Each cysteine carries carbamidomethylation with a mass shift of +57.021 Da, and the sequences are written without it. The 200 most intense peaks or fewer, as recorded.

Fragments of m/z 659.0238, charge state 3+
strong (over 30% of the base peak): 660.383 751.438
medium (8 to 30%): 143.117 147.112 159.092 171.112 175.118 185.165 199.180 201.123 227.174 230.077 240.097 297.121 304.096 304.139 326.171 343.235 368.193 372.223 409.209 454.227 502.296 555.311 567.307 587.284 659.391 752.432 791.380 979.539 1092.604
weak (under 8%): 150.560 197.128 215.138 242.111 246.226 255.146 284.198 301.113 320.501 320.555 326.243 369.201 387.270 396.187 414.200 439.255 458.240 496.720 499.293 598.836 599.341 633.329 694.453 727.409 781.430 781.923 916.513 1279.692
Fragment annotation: y1 175.118; y3 387.270; y4 502.296; b2 171.112; b3 284.198; a2 143.117
Best candidate: GIIFQHPEIVAHMDLVR
Match probability: 0.90
Formula: C90H143N25O23S
Cleavages seen: 5 of 16
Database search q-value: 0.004
Source protein: Laminin subunit alpha-2 (LAMA2, F1MMT2)
Order taken from the database: G1-I2, F4-M13, L15-V16

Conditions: The sample under study is from Bos taurus. Experimental condition: material: anterior pituitary; time: 21 weeks of age. Digestion was done with trypsin. For these measurements the instrument was Q Exactive HF and fragmentation was done by HCD.